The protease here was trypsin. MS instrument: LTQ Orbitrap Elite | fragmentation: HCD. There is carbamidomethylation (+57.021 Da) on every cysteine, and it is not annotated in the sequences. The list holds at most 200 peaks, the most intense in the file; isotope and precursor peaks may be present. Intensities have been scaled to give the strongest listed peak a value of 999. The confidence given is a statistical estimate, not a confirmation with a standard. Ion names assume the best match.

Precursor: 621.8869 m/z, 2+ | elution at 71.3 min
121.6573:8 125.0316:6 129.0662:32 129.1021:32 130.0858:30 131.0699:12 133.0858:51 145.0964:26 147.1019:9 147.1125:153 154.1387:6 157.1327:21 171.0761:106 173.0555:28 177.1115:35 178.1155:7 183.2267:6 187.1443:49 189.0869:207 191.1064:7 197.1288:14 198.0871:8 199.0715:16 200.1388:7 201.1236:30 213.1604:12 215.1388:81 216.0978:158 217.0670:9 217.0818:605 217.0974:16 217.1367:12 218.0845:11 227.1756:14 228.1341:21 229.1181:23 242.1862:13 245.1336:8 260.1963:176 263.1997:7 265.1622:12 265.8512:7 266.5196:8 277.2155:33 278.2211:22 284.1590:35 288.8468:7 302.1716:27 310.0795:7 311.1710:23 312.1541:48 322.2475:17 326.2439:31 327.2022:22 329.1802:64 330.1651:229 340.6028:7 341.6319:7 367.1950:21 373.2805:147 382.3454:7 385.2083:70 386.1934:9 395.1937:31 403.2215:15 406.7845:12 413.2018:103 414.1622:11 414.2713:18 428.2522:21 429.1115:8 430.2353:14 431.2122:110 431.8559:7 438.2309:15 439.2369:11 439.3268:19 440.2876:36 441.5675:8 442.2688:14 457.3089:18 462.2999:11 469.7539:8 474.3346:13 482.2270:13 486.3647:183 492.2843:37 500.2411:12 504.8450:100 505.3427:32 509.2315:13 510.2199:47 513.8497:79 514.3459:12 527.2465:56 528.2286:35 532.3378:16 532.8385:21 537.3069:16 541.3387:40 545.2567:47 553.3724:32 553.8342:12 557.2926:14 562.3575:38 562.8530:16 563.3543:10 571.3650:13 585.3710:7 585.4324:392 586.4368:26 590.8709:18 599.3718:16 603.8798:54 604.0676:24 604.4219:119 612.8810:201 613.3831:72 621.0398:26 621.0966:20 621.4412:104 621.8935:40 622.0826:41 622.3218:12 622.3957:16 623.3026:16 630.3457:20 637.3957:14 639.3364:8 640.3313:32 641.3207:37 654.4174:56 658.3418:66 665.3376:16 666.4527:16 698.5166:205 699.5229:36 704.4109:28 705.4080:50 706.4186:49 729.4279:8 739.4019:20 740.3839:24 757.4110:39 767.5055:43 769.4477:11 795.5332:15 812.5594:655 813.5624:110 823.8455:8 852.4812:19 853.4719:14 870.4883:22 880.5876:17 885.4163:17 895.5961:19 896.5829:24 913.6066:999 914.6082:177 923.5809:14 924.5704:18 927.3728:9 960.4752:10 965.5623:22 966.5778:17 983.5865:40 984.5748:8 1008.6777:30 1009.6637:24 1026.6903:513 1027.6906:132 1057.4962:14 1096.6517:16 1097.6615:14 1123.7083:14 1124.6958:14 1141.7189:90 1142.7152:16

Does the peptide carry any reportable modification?
Yes. The peptide carries the following: deamidation on N2.

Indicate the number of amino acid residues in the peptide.
It has 11 residues.

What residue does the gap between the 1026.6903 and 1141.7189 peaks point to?
It works out to 115.0286, which fits asparagine (N) with deamidation (residue mass 115.0269).

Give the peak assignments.
147.1125 → y1
260.1963 → y2
373.2805 → y3
486.3647 → y4
585.4324 → y5
698.5166 → y6
812.5594 → y7
406.7845 → y7^2
913.6066 → y8
457.3089 → y8^2
1026.6903 → y9
513.8497 → y9^2
1141.7189 → y10
571.3650 → y10^2
217.0818 → b2
330.1651 → b3
431.2122 → b4
545.2567 → b5
658.3418 → b6
757.4110 → b7
870.4883 → b8
1096.6517 → b10
129.1021 → y1-H2O
130.0858 → y1-NH3
242.1862 → y2-H2O
795.5332 → y7-NH3
895.5961 → y8-H2O
896.5829 → y8-NH3
1008.6777 → y9-H2O
1009.6637 → y9-NH3
504.8450 → y9-H2O^2
1123.7083 → y10-H2O
1124.6958 → y10-NH3
562.3575 → y10-H2O^2
199.0715 → b2-H2O
312.1541 → b3-H2O
413.2018 → b4-H2O
527.2465 → b5-H2O
528.2286 → b5-NH3
640.3313 → b6-H2O
739.4019 → b7-H2O
740.3839 → b7-NH3
852.4812 → b8-H2O
853.4719 → b8-NH3
965.5623 → b9-H2O
189.0869 → a2
302.1716 → a3
403.2215 → a4
630.3457 → a6
612.8810 → parent-H2O^2
187.1443 → int(LT-CO)
197.1288 → int(LT-H2O)
198.0871 → int(TN-H2O)
200.1388 → int(NI-CO)
201.1236 → int(N(+0.98)L-CO)
213.1604 → int(IV)
215.1388 → int(LT)
216.0978 → int(TN)
227.1756 → int(LL)
228.1341 → int(NI)
229.1181 → int(N(+0.98)L)
311.1710 → int(LTN-H2O)
326.2439 → int(IVL)
327.2022 → int(NIV)
329.1802 → int(LTN)
428.2522 → int(TNIV)
439.3268 → int(IVLL)
440.2876 → int(NIVL)
442.2688 → int(LTNI)
218.0845 → b2 iso1
505.3427 → y9-H2O^2 iso1
586.4368 → y5 iso1
613.3831 → parent-H2O^2 iso1
699.5229 → y6 iso1
813.5624 → y7 iso1
914.6082 → y8 iso1
1027.6906 → y9 iso1
1097.6615 → b10 iso1
1142.7152 → y10 iso1

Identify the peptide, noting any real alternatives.
TN(+0.98)LTNIVLLLK [99%]